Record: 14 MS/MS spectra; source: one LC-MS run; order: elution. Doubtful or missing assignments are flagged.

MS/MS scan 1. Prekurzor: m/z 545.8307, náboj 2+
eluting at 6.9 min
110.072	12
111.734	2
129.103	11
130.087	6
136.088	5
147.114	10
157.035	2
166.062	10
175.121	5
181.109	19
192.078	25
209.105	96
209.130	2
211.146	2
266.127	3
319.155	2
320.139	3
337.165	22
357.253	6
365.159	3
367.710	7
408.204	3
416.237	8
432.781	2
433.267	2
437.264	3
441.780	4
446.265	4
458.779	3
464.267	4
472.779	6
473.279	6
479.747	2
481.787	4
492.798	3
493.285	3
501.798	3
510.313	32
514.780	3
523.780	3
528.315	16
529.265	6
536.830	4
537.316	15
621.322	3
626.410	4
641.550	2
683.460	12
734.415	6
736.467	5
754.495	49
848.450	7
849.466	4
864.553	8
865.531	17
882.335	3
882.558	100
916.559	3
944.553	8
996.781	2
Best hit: AHQAGRLPLK
Chance of being right: 99%
Could also be: none
PTMs: none; Explained intensity: 77%; Bonds covered: 8 of 9; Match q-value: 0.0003; From protein: Heterodisulfide reductase subunit E (C3Y92_17690, A0A4P6HNY6); Measured neutral mass: 1089.647 Da; Termini: one end was not made by the enzyme
Peaks accounted for: 110.072 = imm(H), 129.103 = y1-H2O, 130.087 = y1-NH3, 147.114 = y1, 181.109 = a2, 209.105 = b2, 211.146 = LP internal, 266.127 = HQ internal, 319.155 = b3-H2O, 320.139 = b3-NH3, 337.165 = b3, 357.253 = y3, 367.710 = b7++, 408.204 = b4, 416.237 = b8++, 433.267 = y8-NH3++, 441.780 = y8++, 464.267 = b9-NH3++, 472.779 = b9++, 473.279 = b9++ 13C, 501.798 = y9-NH3++, 510.313 = y9++, 536.830 = p-H2O++, 537.316 = p-NH3++, 621.322 = b6, 683.460 = y6, 734.415 = b7, 754.495 = y7, 865.531 = y8-NH3, 882.558 = y8, 916.559 = a9, 944.553 = b9

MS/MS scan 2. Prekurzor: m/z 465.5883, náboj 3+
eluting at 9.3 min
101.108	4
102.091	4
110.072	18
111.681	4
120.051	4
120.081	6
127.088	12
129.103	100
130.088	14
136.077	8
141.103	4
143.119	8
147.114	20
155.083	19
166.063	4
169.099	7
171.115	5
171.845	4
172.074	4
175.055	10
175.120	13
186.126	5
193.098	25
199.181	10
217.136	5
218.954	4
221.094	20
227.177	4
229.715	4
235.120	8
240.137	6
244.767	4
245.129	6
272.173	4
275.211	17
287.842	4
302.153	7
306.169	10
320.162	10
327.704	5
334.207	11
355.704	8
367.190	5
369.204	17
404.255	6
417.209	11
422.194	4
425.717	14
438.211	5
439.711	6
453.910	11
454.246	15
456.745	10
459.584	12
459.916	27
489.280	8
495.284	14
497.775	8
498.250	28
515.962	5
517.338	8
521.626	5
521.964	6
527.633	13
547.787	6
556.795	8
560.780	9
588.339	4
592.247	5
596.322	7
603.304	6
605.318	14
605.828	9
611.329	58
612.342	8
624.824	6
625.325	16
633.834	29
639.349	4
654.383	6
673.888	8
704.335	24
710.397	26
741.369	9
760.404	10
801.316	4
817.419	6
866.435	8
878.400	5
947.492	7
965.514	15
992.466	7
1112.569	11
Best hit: KGPFVD[Dehydrated]DHLEKK
Chance of being right: 45%
Could also be: KGPFVDD[Dehydrated]HLEKK 40%
The site of the modification is ambiguous.
From protein: Small ribosomal subunit protein uS19 (rpsS, A0A4P6I3I0); Measured neutral mass: 1393.743 Da
Peaks accounted for (first sequence): 101.108 = a1, 110.072 = imm(H), 120.081 = imm(F), 129.103 = y1-H2O, 130.088 = y1-NH3, 147.114 = y1, 169.099 = b2-NH3, 186.126 = b2, 275.211 = y2, 302.153 = GPF internal, 327.704 = y5++, 404.255 = y3, 439.711 = b8++, 459.584 = p-H2O+++, 459.916 = p-NH3+++, 517.338 = y4, 547.787 = y9-H2O++, 556.795 = y9++, 560.780 = b10++, 596.322 = y10-H2O++, 605.318 = y10++, 624.824 = b11++, 625.325 = y11-NH3++, 633.834 = y11++, 741.369 = b7, 866.435 = y7, 947.492 = y8-H2O, 965.514 = y8, 1112.569 = y9

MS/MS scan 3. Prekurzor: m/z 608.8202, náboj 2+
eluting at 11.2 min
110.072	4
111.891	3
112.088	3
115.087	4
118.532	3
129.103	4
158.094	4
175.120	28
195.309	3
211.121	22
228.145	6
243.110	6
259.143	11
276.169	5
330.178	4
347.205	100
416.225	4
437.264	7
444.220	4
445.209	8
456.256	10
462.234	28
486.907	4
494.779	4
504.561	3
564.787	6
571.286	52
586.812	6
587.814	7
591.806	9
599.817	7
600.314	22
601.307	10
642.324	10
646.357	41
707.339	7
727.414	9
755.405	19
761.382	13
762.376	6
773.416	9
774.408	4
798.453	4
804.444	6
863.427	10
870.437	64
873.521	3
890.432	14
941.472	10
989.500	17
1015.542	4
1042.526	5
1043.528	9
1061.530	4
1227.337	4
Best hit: ARVEDALN[Deamidated]ATR
Chance of being right: 99%
Could also be: none
PTMs: deamidation on N8; Explained intensity: 77%; Bonds covered: 9 of 10; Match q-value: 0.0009; From protein: Chaperonin GroEL (groL, A0A4V0YRB5); Measured neutral mass: 1215.626 Da
Peaks accounted for: 112.088 = imm(R-NH3), 158.094 = y1-NH3, 175.120 = y1, 211.121 = b2-NH3, 228.145 = b2, 259.143 = y2-NH3, 276.169 = y2, 330.178 = y3-NH3, 347.205 = y3, 444.220 = y4-H2O, 445.209 = y4-NH3, 456.256 = b4, 462.234 = y4, 564.787 = y10-NH3++, 571.286 = b5, 599.817 = p-H2O++, 600.314 = p-NH3++, 642.324 = b6, 646.357 = y6, 727.414 = a7, 755.405 = b7, 761.382 = y7, 870.437 = b8, 890.432 = y8, 941.472 = b9, 989.500 = y9, 1042.526 = b10

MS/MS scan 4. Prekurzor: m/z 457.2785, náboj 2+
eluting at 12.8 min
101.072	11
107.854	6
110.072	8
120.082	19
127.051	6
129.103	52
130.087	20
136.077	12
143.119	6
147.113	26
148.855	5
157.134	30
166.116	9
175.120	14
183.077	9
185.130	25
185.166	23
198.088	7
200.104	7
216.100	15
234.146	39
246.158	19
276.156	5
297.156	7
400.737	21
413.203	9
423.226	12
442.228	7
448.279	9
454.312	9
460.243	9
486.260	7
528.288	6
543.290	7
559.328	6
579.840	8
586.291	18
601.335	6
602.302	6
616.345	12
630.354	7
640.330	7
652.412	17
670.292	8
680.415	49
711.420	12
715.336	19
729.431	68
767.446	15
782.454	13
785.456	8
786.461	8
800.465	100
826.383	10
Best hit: IALRPESK
Chance of being right: 99%
Could also be: none
PTMs: none; Explained intensity: 59%; Bonds covered: 6 of 7; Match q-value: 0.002; From protein: Beta-ketoacyl-[acyl-carrier-protein] synthase III (fabH, A0A4P6HM95); Measured neutral mass: 912.542 Da; Termini: one end was not made by the enzyme
Peaks accounted for: 129.103 = y1-H2O, 130.087 = y1-NH3, 147.113 = y1, 157.134 = a2, 185.130 = b2, 234.146 = y2, 400.737 = y7++, 442.228 = y4-H2O, 448.279 = p-H2O++, 454.312 = b4, 460.243 = y4, 616.345 = y5, 680.415 = b6, 711.420 = y6-H2O, 729.431 = y6, 767.446 = b7, 782.454 = y7-H2O, 800.465 = y7

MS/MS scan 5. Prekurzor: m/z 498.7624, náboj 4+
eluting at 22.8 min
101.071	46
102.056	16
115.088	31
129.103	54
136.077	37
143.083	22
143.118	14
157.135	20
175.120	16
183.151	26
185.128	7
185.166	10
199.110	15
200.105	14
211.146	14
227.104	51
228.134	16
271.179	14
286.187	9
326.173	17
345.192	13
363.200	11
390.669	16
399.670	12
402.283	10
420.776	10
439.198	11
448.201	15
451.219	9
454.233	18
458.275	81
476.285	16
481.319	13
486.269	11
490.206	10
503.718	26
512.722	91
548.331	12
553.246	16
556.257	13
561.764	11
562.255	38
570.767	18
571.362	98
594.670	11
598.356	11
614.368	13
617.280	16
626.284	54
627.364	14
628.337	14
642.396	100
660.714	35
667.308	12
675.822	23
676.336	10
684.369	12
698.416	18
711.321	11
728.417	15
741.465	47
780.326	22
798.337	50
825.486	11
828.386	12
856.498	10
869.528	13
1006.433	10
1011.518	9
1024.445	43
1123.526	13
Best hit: KHDGDTGSPEVQVALLT[Dehydrated]SR
Chance of being right: 55%
Could also be: KHDGDTGSPEVQVALLTS[Dehydrated]R 35%
The site of the modification is ambiguous.
From protein: Small ribosomal subunit protein uS15 (rpsO, A0A4P6HI97); Measured neutral mass: 1991.020 Da
Peaks accounted for (first sequence): 101.071 = imm(Q), 102.056 = imm(E), 157.135 = AL-CO internal, 175.120 = y1, 185.128 = AL internal, 199.110 = PE-CO internal, 227.104 = PE internal, 228.134 = VQ internal, 286.187 = y5++, 326.173 = PEV internal, 345.192 = y3, 390.669 = b8-H2O++, 399.670 = b8++, 439.198 = b9-H2O++, 448.201 = b9++, 454.233 = PEVQ internal, 458.275 = y4, 476.285 = y9-NH3++, 503.718 = b10-H2O++, 512.722 = b10++, 553.246 = b5, 562.255 = b11++, 571.362 = y5, 617.280 = b12-H2O++, 626.284 = b12++, 642.396 = y6, 667.308 = b13-NH3++, 675.822 = b13++, 711.321 = b7, 741.465 = y7, 780.326 = b8-H2O, 798.337 = b8, 869.528 = y8, 1006.433 = b10-H2O, 1024.445 = b10, 1123.526 = b11

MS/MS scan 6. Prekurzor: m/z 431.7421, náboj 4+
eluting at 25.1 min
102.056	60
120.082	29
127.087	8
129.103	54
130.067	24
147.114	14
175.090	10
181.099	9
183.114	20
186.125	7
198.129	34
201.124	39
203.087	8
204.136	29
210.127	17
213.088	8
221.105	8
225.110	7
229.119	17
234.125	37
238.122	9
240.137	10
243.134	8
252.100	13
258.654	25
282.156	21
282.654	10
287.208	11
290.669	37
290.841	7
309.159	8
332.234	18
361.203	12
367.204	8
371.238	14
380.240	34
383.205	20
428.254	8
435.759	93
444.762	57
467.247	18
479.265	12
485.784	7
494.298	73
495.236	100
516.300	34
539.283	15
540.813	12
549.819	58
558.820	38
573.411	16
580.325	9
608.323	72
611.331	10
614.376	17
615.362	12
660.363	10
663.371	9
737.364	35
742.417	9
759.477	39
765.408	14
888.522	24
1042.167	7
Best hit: GT[Dehydrated]PAWLEVEGEKLKGK
Chance of being right: 80%
Could also be: none
Measured neutral mass: 1722.939 Da
Peaks accounted for: 102.056 = imm(E), 129.103 = y1-H2O, 147.114 = y1, 181.099 = T[Dehydrated]P internal, 186.125 = y2-H2O, 201.124 = EV-CO internal, 204.136 = y2, 210.127 = a3, 229.119 = EV internal, 238.122 = b3, 243.134 = LE internal, 287.208 = y5++, 309.159 = b4, 332.234 = y3, 371.238 = y7-H2O++, 380.240 = y7++, 428.254 = GEKL internal, 435.759 = y8-H2O++, 444.762 = y8++, 485.784 = y9-NH3++, 494.298 = y9++, 495.236 = b5, 549.819 = y10-H2O++, 558.820 = y10++, 573.411 = y5, 580.325 = a6, 608.323 = b6, 615.362 = y11++, 737.364 = b7, 759.477 = y7, 888.522 = y8

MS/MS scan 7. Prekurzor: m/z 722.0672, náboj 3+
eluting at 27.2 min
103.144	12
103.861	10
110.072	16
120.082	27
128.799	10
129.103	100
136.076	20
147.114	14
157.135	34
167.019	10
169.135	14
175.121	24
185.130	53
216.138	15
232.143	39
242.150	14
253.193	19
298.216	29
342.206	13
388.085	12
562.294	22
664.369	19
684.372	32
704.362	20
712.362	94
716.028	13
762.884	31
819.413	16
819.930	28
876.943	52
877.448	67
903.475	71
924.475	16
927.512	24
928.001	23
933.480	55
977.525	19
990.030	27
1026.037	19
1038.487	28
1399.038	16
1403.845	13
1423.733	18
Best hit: LAILDLTPTGHQPMISKDGR selected as M+1
Chance of being right: 99%
Could also be: none
PTMs: none; Explained intensity: 56%; Bonds covered: 10 of 19; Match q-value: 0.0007; From protein: asparagine synthase (glutamine-hydrolyzing) (asnB, A0A4P6HQK1); Measured neutral mass: 2163.180 Da (M+1 peak)
Peaks accounted for: 110.072 = imm(H), 157.135 = a2, 175.121 = y1, 185.130 = b2, 232.143 = y2, 298.216 = b3, 342.206 = ILD internal, 562.294 = y5, 712.362 = y13++, 762.884 = y14++, 819.413 = y15++, 876.943 = y16++, 877.448 = y16++ 13C, 903.475 = y8, 924.475 = y17-H2O++, 933.480 = y17++, 990.030 = y18++, 1423.733 = y13

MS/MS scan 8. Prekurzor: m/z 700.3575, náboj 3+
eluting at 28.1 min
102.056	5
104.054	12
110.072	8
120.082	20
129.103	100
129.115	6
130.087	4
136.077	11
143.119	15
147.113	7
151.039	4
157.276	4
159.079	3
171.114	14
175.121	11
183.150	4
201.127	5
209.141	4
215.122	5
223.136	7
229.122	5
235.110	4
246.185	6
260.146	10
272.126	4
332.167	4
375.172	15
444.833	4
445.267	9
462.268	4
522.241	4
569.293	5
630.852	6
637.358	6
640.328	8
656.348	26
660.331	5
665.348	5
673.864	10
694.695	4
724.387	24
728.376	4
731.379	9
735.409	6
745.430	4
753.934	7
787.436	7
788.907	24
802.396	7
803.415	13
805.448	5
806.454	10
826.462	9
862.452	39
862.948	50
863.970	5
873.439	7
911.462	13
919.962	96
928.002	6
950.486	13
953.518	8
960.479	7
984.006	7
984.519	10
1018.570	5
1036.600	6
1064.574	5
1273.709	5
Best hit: MKDFETSFSLAIAPDNRR selected as M+1
Chance of being right: 99%
Could also be: none
PTMs: none; Explained intensity: 47%; Bonds covered: 9 of 17; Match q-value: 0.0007; From protein: Peptidase C14 caspase domain-containing protein (C3Y92_11990, A0A4V0YQY3); Measured neutral mass: 2098.051 Da (M+1 peak)
Peaks accounted for: 102.056 = imm(E), 104.054 = imm(M), 120.082 = imm(F), 129.115 = imm(R), 175.121 = y1, 223.136 = y3++, 260.146 = b2, 375.172 = b3, 445.267 = y3, 522.241 = b4, 640.328 = y5-NH3, 665.348 = y12-NH3++, 673.864 = y12++, 724.387 = y13++, 728.376 = y6, 788.907 = y14++, 862.452 = y15++, 862.948 = y15++ 13C, 911.462 = y16-NH3++, 919.962 = y16++, 984.006 = y17++

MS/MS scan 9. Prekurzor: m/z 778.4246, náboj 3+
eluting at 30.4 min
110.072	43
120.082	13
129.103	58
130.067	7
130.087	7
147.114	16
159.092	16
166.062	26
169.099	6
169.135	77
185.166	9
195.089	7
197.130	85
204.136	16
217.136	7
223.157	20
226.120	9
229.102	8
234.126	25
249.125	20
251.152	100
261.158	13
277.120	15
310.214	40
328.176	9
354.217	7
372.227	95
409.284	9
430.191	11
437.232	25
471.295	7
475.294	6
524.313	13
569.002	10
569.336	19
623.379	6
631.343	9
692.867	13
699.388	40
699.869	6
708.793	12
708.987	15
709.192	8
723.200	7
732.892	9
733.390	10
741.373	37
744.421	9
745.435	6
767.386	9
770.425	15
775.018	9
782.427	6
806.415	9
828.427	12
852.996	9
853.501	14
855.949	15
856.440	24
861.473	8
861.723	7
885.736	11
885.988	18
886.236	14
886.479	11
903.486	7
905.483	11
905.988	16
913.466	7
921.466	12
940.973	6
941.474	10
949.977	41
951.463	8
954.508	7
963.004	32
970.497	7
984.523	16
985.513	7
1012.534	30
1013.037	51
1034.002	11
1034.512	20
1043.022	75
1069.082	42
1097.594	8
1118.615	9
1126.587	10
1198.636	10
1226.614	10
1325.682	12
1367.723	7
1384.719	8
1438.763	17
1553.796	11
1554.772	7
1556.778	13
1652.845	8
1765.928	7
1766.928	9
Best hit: PVIVDVVVDREENVAPMVPAGK
Chance of being right: 99%
Could also be: none
PTMs: none; Explained intensity: 41%; Bonds covered: 14 of 21; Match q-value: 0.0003; From protein: Acetolactate synthase (ilvB, A0A4P6HKF5); Measured neutral mass: 2332.252 Da
Peaks accounted for: 129.103 = y1-H2O, 130.087 = y1-NH3, 147.114 = y1, 169.135 = a2, 197.130 = b2, 204.136 = y2, 226.120 = PAG internal, 310.214 = b3, 354.217 = y4-H2O, 372.227 = y4, 409.284 = b4, 471.295 = y5, 524.313 = b5, 623.379 = b6, 699.388 = y7, 732.892 = b13++, 733.390 = b13++ 13C, 770.425 = y8, 782.427 = b14++, 806.415 = y15++, 855.949 = y16++, 905.483 = y17++, 905.988 = y17++ 13C, 963.004 = y18++, 1012.534 = y19++, 1013.037 = y19++ 13C, 1069.082 = y20++, 1118.615 = y21++

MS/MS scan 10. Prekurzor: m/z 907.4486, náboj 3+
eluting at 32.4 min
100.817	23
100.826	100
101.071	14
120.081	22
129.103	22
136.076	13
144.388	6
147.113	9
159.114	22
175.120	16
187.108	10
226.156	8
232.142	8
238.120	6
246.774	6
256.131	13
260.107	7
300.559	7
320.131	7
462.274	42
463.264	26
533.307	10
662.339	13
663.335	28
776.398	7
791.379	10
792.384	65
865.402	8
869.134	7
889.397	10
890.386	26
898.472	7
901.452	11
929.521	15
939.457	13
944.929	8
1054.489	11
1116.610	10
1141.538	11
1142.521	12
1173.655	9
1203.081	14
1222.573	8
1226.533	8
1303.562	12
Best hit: SVQPVRTFSIGFEESDYNEAPFAK selected as M+2
Chance of being right: 80%
Could also be: SVQ[Deamidated]PVRTFSIGFEESDYNEAPFAK selected as M+1 5%
The 1 Da shift has two readings: isotope or deamidation.
From protein: asparagine synthase (glutamine-hydrolyzing) (asnB, A0A4P6HQK1); Measured neutral mass: 2719.324 Da (M+2 peak)
Peaks accounted for (first sequence): 101.071 = imm(Q), 120.081 = imm(F), 129.103 = y1-H2O, 136.076 = imm(Y), 147.113 = y1, 159.114 = a2, 187.108 = b2, 462.274 = y4, 533.307 = y5, 776.398 = y7, 898.472 = b8-NH3, 939.457 = y8, 1054.489 = y9

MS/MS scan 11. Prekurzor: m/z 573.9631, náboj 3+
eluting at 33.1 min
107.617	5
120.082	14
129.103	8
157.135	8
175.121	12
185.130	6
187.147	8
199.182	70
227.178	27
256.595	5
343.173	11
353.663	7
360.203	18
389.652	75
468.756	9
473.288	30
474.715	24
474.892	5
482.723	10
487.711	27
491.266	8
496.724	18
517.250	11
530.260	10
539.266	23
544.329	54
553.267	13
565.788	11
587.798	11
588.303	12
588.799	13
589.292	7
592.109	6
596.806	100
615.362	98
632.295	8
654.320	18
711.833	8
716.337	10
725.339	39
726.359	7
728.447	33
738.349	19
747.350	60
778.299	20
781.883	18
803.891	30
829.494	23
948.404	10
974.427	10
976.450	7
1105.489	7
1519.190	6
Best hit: LLADDPDITLAAINAR with a calcium ion in place of two protons (+37.947 Da); the site is not settled
Chance of being right: 90%
Could also be: none
From protein: Glyceraldehyde-3-phosphate dehydrogenase (gap, A0A4P6HKA0); Measured neutral mass: 1718.867 Da
Peaks accounted for: 157.135 = LA-CO internal, 175.121 = y1, 185.130 = LA internal, 199.182 = a2, 227.178 = b2, 343.173 = y3-NH3, 360.203 = y3, 473.288 = y4, 474.892 = y13+++, 539.266 = y10-H2O++, 544.329 = y5, 587.798 = y11-H2O++, 588.303 = y11-NH3++, 588.799 = y11-NH3++ 13C, 596.806 = y11++, 615.362 = y6, 654.320 = y12++, 711.833 = y13++, 728.447 = y7, 738.349 = y14-H2O++, 747.350 = y14++, 778.299 = b7, 803.891 = y15++, 829.494 = y8, 974.427 = b9-H2O

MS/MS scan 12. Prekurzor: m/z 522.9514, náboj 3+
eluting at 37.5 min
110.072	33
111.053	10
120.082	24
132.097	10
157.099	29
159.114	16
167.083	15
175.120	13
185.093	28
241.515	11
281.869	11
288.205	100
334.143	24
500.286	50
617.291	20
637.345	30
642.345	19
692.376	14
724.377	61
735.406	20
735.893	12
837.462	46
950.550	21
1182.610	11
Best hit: PSVGEFLLSHPDIR
Chance of being right: 99%
Could also be: none
PTMs: none; Explained intensity: 81%; Bonds covered: 9 of 13; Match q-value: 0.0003; From protein: Fructose-1,6-bisphosphatase class 1 (fbp, A0A4P6HQT0); Measured neutral mass: 1565.832 Da; Termini: one end was not made by the enzyme
Peaks accounted for: 110.072 = imm(H), 120.082 = imm(F), 157.099 = a2, 167.083 = b2-H2O, 175.120 = y1, 185.093 = b2, 288.205 = y2, 334.143 = GEF internal, 500.286 = y4, 617.291 = b6, 637.345 = y5, 642.345 = y11++, 724.377 = y6, 837.462 = y7, 950.550 = y8

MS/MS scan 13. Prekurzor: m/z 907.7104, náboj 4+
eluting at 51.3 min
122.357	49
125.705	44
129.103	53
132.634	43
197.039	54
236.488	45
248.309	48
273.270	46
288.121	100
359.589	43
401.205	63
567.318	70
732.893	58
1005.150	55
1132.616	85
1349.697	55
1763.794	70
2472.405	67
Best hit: ATDLLTWESPWDKVLEYDFNAPEIKWFAGGK selected as M+1
Chance of being right: 60%
Could also be: none
Measured neutral mass: 3626.812 Da (M+1 peak)
Peaks accounted for: 129.103 = y1-H2O, 288.121 = b3, 401.205 = b4, 732.893 = y13++, 1132.616 = y10

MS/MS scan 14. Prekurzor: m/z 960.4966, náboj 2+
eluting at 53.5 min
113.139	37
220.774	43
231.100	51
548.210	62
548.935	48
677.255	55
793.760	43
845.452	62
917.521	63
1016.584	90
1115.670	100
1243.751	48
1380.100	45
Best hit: TEADMEKVVTWIDAAIK
Chance of being right: 90%
Could also be: none
PTMs: none; Explained intensity: 71%; Bonds covered: 6 of 16; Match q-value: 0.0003; From protein: Serine hydroxymethyltransferase (glyA, A0A4P6HII6); Measured neutral mass: 1918.979 Da; Termini: one end was not made by the enzyme
Peaks accounted for: 231.100 = b2, 548.210 = b5, 677.255 = b6, 845.452 = y15++, 917.521 = y8, 1016.584 = y9, 1115.670 = y10, 1243.751 = y11

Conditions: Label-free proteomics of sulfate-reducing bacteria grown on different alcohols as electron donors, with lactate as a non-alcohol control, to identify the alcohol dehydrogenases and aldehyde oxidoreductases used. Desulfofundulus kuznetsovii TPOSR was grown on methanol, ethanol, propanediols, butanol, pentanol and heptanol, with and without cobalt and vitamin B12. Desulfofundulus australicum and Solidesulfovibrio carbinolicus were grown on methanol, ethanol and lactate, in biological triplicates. Sample conditions: material: cells; genotype: wild type; treatment: electron donor: ethanol; dose: 20 mM; medium: sulfate basal medium with cobalt and vitamin B12; time: mid-exponential phase. The protease used was trypsin. Recorded with HCD fragmentation (instrument: Orbitrap Exploris 480).